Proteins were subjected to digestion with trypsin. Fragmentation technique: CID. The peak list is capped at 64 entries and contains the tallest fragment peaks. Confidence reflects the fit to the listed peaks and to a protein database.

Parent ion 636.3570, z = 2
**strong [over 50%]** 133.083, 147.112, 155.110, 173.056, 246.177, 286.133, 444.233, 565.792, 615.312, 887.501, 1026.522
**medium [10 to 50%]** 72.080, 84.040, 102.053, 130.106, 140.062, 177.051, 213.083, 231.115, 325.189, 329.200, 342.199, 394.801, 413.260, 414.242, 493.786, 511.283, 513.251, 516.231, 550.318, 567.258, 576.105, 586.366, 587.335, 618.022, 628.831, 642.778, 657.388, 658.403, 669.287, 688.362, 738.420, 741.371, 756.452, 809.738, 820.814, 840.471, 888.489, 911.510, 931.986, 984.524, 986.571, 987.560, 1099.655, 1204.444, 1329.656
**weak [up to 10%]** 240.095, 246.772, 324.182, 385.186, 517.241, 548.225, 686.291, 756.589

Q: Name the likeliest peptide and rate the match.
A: [Carbamyl]-ELVMVAKPDVK
Certainty: highly likely

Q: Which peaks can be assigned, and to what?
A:
* 72.080 = immonium V
* 147.112 = y1
* 173.056 = b1
* 246.177 = y2
* 329.200 = y6(2+)
* 493.786 = y9(2+)
* 586.366 = y5
* 615.312 = b5
* 657.388 = y6
* 756.452 = y7
* 887.501 = y8
* 911.510 = b8
* 986.571 = y9
* 1026.522 = b9
* 1099.655 = y10